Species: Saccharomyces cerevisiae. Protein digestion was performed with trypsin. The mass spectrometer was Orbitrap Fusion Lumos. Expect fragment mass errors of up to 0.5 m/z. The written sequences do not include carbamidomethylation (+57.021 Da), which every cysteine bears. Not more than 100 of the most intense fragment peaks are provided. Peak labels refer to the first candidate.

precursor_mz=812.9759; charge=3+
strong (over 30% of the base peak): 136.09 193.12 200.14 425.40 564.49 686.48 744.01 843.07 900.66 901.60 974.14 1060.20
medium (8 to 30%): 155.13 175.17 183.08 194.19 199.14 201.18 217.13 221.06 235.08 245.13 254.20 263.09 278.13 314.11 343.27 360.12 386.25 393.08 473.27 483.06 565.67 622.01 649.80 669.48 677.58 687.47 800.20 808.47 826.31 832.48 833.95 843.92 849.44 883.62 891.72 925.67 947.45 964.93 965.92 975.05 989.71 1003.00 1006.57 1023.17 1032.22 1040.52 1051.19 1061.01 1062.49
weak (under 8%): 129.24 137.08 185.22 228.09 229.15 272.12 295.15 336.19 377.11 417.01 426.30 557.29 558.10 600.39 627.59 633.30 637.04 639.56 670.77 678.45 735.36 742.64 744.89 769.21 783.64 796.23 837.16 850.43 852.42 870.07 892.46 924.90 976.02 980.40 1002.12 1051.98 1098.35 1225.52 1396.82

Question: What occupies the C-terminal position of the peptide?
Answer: Arginine [R].

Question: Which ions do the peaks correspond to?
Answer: y1 +R at 175.17, y3 +PN at 386.25, y4 +S at 473.27, y7 +YGR at 849.44, y7^2+ at 425.40, y9^2+ +YD at 564.49, y10^2+ +D at 622.01, y12^2+ +DE at 744.01, y13^2+ +E at 808.47, y14^2+ +S[Phospho] at 891.72, y16^2+ +FD at 1023.17, b2 +GY at 221.06, b3 +G at 278.13, b4 +D at 393.08, y2-17 at 272.12, y7-17 at 832.48, y8-17 at 947.45, y10-17 at 1225.52, y14-98^2+ at 843.07, y15-98^2+ at 900.66, y18-98^2+ at 1060.20, a2 at 193.12, y6 or y11^2+ at 686.48, y16-98^2+ or b16-18^2+ at 974.14, Imm-Y at 136.09, y7 isotope at 850.43

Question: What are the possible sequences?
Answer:
1. GYGDFDS[Phospho]EDEDYDYGRSPNR (prob. 99%)